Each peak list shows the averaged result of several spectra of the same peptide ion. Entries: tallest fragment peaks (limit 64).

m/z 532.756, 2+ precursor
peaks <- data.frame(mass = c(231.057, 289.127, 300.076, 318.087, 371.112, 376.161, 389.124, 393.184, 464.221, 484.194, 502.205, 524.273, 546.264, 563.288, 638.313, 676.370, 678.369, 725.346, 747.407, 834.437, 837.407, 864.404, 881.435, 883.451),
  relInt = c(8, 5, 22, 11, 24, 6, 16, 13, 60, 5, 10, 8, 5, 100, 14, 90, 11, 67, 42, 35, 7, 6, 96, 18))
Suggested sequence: DDSALVASMR
Match confidence: very strong
Molecular formula: C42H73N13O17S; Calculated mass: 1063.4968 Da; Backbone bonds with an ion: 6 of 9; Order not shown by the fragments: S8-R10
Annotated peaks: 231.057 b2; 289.127 y2-17; 300.076 b3-18; 318.087 b3; 371.112 b4-18; 376.161 y3-17; 389.124 b4; 393.184 y3; 464.221 y4; 484.194 b5-18; 502.205 b5; 546.264 y5-17; 563.288 y5; 676.370 y6; 747.407 y7; 834.437 y8

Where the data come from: The sample material stems from Zea mays. The method of fragmentation was CID.